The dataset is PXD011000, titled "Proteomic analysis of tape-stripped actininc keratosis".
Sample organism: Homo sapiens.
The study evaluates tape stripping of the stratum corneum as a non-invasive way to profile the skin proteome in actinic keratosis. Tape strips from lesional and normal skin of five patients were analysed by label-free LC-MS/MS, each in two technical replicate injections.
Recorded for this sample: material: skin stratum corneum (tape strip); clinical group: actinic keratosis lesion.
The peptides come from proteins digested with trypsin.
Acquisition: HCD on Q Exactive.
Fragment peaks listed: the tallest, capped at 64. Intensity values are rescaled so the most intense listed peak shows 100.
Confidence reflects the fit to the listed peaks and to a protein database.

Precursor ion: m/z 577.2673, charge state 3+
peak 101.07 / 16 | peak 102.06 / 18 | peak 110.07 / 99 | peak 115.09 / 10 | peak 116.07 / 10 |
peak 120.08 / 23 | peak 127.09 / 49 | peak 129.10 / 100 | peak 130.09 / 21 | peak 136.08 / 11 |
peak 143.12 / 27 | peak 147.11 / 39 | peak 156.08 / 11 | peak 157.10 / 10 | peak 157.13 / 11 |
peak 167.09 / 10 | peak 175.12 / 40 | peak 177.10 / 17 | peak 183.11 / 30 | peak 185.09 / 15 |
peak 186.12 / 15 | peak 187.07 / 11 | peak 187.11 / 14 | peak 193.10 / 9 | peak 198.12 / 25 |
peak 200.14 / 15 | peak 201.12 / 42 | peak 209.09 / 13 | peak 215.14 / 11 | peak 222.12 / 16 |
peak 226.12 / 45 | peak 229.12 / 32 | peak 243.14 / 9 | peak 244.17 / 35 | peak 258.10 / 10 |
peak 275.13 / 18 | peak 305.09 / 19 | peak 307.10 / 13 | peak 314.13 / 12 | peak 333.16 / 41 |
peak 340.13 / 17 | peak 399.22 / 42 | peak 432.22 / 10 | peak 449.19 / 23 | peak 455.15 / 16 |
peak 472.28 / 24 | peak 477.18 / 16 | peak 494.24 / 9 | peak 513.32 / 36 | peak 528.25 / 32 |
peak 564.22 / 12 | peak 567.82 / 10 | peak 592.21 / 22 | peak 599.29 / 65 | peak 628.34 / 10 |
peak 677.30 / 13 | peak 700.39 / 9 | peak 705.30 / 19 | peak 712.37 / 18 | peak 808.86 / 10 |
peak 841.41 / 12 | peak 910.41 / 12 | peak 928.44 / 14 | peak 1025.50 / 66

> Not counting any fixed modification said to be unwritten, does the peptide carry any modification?
Nope.

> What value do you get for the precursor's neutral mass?
The m/z less the proton mass (1.00728), all multiplied by 3, is 1728.780 Da.

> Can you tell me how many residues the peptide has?
Residue count: 15.

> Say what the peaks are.
y1 +R (175.12); y3 +SH (399.22); y4 +E (528.25); y5 +A (599.29); y6 +I (712.37); y7 +E (841.41); y8 +S (928.44); y9 +P (1025.50); y14^2+ (808.86); b2 +LD (229.12); b6 (705.30); a2 (201.12); a6 (677.30); internal-PSE (314.13); internal-SDH (340.13); internal-DSDH (455.15); internal-SDHH (477.18); E immonium (102.06); H immonium (110.07)

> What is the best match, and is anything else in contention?
LDSDHHPSEIAESHR - confident

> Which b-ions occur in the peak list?
b2 and b6.

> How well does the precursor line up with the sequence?
A theoretical m/z of 577.2678 puts the error at -0.9 ppm.

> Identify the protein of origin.
Histidine ammonia-lyase (HAL, P42357), residues 372 to 386.